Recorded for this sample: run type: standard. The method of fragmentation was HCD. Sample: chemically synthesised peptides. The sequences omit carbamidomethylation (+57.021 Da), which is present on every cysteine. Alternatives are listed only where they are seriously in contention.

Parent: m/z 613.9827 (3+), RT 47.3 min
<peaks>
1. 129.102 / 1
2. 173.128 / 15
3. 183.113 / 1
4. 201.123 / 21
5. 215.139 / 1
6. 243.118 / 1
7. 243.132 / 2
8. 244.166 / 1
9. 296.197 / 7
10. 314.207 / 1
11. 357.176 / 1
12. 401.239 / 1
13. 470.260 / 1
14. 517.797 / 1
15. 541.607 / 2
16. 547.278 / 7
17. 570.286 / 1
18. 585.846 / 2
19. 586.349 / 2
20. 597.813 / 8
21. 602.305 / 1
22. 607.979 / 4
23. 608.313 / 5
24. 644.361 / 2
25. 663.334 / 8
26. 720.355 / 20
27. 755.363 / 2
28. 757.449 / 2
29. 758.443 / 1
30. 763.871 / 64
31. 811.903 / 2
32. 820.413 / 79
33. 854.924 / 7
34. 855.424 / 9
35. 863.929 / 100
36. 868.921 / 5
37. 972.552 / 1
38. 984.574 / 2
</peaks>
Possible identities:
* ISLSNMCIYWLRQR (99%)
Chemical formula: C81H130N24O21S2 | Calculated monoisotopic mass: 1838.9284 Da | Mass error: -1.1 ppm | Intensity explained: 93% | Bond coverage: 8 of 13 | Measured neutral mass: 1838.926 Da | Order not fixed by the main ion series: I8-Y9, W10-R14
Ion assignments:
<peaks>
1. 129.102 / 1 <?>
2. 173.128 / 15 <a2>
3. 183.113 / 1 <b2-H2O>
4. 201.123 / 21 <b2>
5. 215.139 / 1 <?>
6. 243.118 / 1 <?>
7. 243.132 / 2 <?>
8. 244.166 / 1 <?>
9. 296.197 / 7 <b3-H2O>
10. 314.207 / 1 <b3>
11. 357.176 / 1 <?>
12. 401.239 / 1 <b4>
13. 470.260 / 1 <?>
14. 517.797 / 1 <y7(2+)>
15. 541.607 / 2 <?>
16. 547.278 / 7 <y12(3+)>
17. 570.286 / 1 <?>
18. 585.846 / 2 <?>
19. 586.349 / 2 <?>
20. 597.813 / 8 <y8(2+)>
21. 602.305 / 1 <?>
22. 607.979 / 4 <precursor-H2O(3+)>
23. 608.313 / 5 <precursor-NH3(3+)>
24. 644.361 / 2 <?>
25. 663.334 / 8 <y9(2+)>
26. 720.355 / 20 <y10(2+)>
27. 755.363 / 2 <y11-NH3(2+)>
28. 757.449 / 2 <?>
29. 758.443 / 1 <y5>
30. 763.871 / 64 <y11(2+)>
31. 811.903 / 2 <y12-NH3(2+)>
32. 820.413 / 79 <y12(2+)>
33. 854.924 / 7 <y13-H2O(2+)>
34. 855.424 / 9 <y13-NH3(2+)>
35. 863.929 / 100 <y13(2+)>
36. 868.921 / 5 <?>
37. 972.552 / 1 <?>
38. 984.574 / 2 <?>
</peaks>